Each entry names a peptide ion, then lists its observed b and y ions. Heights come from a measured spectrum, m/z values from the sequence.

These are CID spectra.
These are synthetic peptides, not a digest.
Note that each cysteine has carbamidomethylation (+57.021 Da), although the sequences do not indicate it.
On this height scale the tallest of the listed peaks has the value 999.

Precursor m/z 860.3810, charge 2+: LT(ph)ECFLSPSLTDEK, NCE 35
276.155 [40] y(2); 391.182 [50] y(3); 438.719 [20] y(8) 2+; 492.230 [90] y(4); 584.179 [40] b(4); 605.314 [50] y(5); 648.811 [20] y(11) 2+; 692.346 [50] y(6); 713.332 [40] y(12) 2+; 731.247 [100] b(5)
789.399 [979] y(7); 803.839 [90] y(13) 2+; 844.331 [170] b(6); 876.431 [999] y(8); 931.363 [90] b(7); 989.515 [220] y(9); 1028.416 [20] b(8); 1115.448 [20] b(9); 1136.583 [150] y(10); 1228.532 [10] b(10)
1296.614 [100] y(11); 1329.580 [20] b(11); 1425.657 [30] y(12); 1444.607 [40] b(12); 1573.649 [20] b(13)

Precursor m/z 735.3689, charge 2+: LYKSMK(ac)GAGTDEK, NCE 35
276.155 [230] y(2); 277.155 [40] b(2); 391.182 [30] y(3); 405.250 [60] b(3); 425.728 [10] b(7) 2+; 489.758 [20] b(9) 2+; 492.282 [130] b(4); 540.281 [10] b(10) 2+; 549.251 [180] y(5); 597.795 [889] b(11) 2+
620.289 [120] y(6); 623.322 [90] b(5); 662.316 [30] b(12) 2+; 677.310 [440] y(7); 678.827 [250] y(12) 2+; 793.428 [350] b(6); 847.416 [270] y(8); 850.449 [60] b(7); 921.486 [160] b(8); 978.456 [370] y(9)
1065.488 [999] y(10); 1079.555 [40] b(10); 1193.583 [170] y(11); 1194.582 [879] b(11); 1323.625 [190] b(12)

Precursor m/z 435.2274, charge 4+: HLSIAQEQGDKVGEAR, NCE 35
169.595 [20] b(3) 2+; 175.119 [30] y(1); 216.614 [70] y(4) 2+; 226.137 [20] b(4) 2+; 246.156 [200] y(2); 251.150 [60] b(2); 258.808 [20] y(7) 3+; 261.655 [240] b(5) 2+; 266.148 [20] y(5) 2+; 277.815 [10] y(8) 3+
320.502 [130] y(9) 3+; 325.685 [240] b(6) 2+; 330.195 [30] y(6) 2+; 338.182 [30] b(3); 363.516 [180] y(10) 3+; 375.199 [60] y(3); 387.709 [70] y(7) 2+; 390.206 [400] b(7) 2+; 403.207 [100] b(11) 3+; 406.202 [280] y(11) 3+
416.220 [999] y(8) 2+; 429.881 [20] y(12) 3+; 451.266 [310] b(4); 454.235 [130] b(8) 2+; 455.237 [90] b(13) 3+; 480.249 [549] y(9) 2+; 482.746 [30] b(9) 2+; 496.586 [10] y(14) 3+; 498.251 [30] b(14) 3+; 521.930 [20] b(15) 3+
522.303 [430] b(5); 531.289 [40] y(5); 540.259 [40] b(10) 2+; 544.770 [999] y(10) 2+; 604.307 [300] b(11) 2+; 608.799 [330] y(11) 2+; 644.318 [30] y(12) 2+; 650.362 [230] b(6); 653.841 [70] b(12) 2+; 682.352 [10] b(13) 2+
700.860 [10] y(13) 2+; 779.405 [30] b(7)

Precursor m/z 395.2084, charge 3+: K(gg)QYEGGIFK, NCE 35
147.113 [60] y(1); 186.106 [150] b(2) 2+; 204.136 [20] y(3) 2+; 232.647 [70] y(4) 2+; 261.158 [290] y(5) 2+; 267.637 [70] b(3) 2+; 294.181 [220] y(2); 325.679 [60] y(6) 2+; 332.158 [709] b(4) 2+; 360.669 [150] b(5) 2+
371.204 [320] b(2); 389.180 [250] b(6) 2+; 407.265 [470] y(3); 445.722 [90] b(7) 2+; 464.287 [150] y(4); 471.240 [50] y(8) 2+; 519.256 [60] b(8) 2+; 521.308 [999] y(5); 534.267 [290] b(3); 650.351 [200] y(6)
663.310 [110] b(4); 720.331 [20] b(5); 777.353 [30] b(6); 813.414 [150] y(7)

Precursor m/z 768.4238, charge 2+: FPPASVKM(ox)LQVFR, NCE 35
245.128 [74] b(2); 322.187 [74] y(2); 413.218 [148] b(4); 421.256 [74] y(3); 494.270 [74] b(9) 2+; 500.250 [74] b(5); 549.314 [111] y(4); 558.299 [37] b(10) 2+; 562.318 [37] y(9) 2+; 597.837 [74] y(10) 2+
599.319 [148] b(6); 607.834 [74] b(11) 2+; 646.363 [629] y(11) 2+; 662.398 [370] y(5); 681.368 [111] b(12) 2+; 694.890 [999] y(12) 2+; 727.414 [370] b(7); 809.434 [222] y(6); 874.449 [74] b(8); 937.529 [222] y(7)
987.533 [111] b(9); 1036.597 [148] y(8); 1115.592 [74] b(10); 1123.629 [148] y(9); 1194.666 [111] y(10); 1214.660 [37] b(11); 1291.719 [740] y(11); 1361.729 [111] b(12)

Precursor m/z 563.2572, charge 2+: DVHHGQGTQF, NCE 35
294.145 [50] y(2); 352.162 [40] b(3); 366.165 [20] b(7) 2+; 395.193 [20] y(3); 416.688 [110] b(8) 2+; 452.214 [30] y(4); 456.210 [130] y(8) 2+; 480.718 [999] b(9) 2+; 489.220 [100] b(4); 505.744 [110] y(9) 2+
546.242 [250] b(5); 580.273 [10] y(5); 637.294 [40] y(6); 674.300 [170] b(6); 731.322 [60] b(7); 774.353 [40] y(7); 832.370 [60] b(8); 911.412 [30] y(8); 960.428 [20] b(9)

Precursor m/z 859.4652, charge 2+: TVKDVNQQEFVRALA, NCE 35
329.218 [10] b(3); 403.232 [20] y(7) 2+; 430.277 [170] y(4); 444.245 [60] b(4); 457.241 [30] b(8) 2+; 529.346 [80] y(5); 543.314 [80] b(5); 588.312 [20] y(10) 2+; 595.296 [10] b(10) 2+; 637.846 [20] y(11) 2+
644.830 [40] b(11) 2+; 657.357 [60] b(6); 676.414 [190] y(6); 695.360 [30] y(12) 2+; 722.881 [170] b(12) 2+; 758.399 [270] b(13) 2+; 759.407 [380] y(13) 2+; 785.415 [60] b(7); 805.457 [380] y(7); 808.941 [60] y(14) 2+
814.941 [999] b(14) 2+; 913.474 [40] b(8); 933.515 [130] y(8); 1042.516 [60] b(9); 1061.574 [90] y(9); 1175.617 [240] y(10); 1189.585 [80] b(10); 1274.685 [120] y(11); 1288.653 [110] b(11); 1389.712 [200] y(12)
1515.791 [20] b(13); 1517.807 [30] y(13)

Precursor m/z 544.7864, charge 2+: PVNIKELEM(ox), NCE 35
166.053 [90] y(1); 197.128 [200] b(2); 276.679 [110] b(5) 2+; 295.096 [70] y(2); 311.171 [210] b(3); 397.742 [20] b(7) 2+; 408.180 [50] y(3); 424.255 [140] b(4); 462.263 [40] b(8) 2+; 496.260 [20] y(8) 2+
552.350 [30] b(5); 665.317 [360] y(5); 681.393 [50] b(6); 778.401 [170] y(6); 794.477 [170] b(7); 892.444 [999] y(7); 923.520 [290] b(8); 991.513 [80] y(8)

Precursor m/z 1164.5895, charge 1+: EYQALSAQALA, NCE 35
560.304 [10] y(6); 605.293 [30] b(5); 692.325 [30] b(6); 744.425 [10] y(8); 763.362 [70] b(7); 891.421 [110] b(8); 962.458 [549] b(9); 1075.542 [999] b(10)

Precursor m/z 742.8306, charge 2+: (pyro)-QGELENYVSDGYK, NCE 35
298.103 [60] b(3); 310.176 [40] y(2); 367.198 [120] y(3); 411.187 [490] b(4); 482.225 [170] y(4); 537.741 [100] y(9) 2+; 540.230 [380] b(5); 569.257 [999] y(5); 594.283 [180] y(10) 2+; 654.273 [280] b(6)
658.804 [30] y(11) 2+; 668.325 [699] y(6); 687.315 [110] y(12) 2+; 817.336 [909] b(7); 831.388 [330] y(7); 916.405 [739] b(8); 945.431 [969] y(8); 1003.437 [100] b(9); 1074.474 [270] y(9); 1118.464 [30] b(10)
1175.485 [40] b(11); 1338.548 [280] b(12)

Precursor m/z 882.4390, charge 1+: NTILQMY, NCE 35
313.122 [30] y(2); 329.182 [90] b(3); 441.180 [140] y(3); 442.266 [120] b(4); 554.264 [180] y(4); 570.325 [240] b(5); 667.348 [90] y(5); 701.365 [999] b(6); 768.396 [20] y(6)

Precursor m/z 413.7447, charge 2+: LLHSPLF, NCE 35
166.086 [589] y(1); 226.137 [20] b(4) 2+; 227.175 [50] b(2); 279.170 [30] y(2); 300.661 [30] y(5) 2+; 331.205 [190] b(6) 2+; 357.203 [50] y(6) 2+; 364.234 [50] b(3); 376.223 [30] y(3); 451.266 [50] b(4)
463.255 [30] y(4); 548.319 [60] b(5); 600.314 [70] y(5); 661.403 [999] b(6); 713.398 [10] y(6)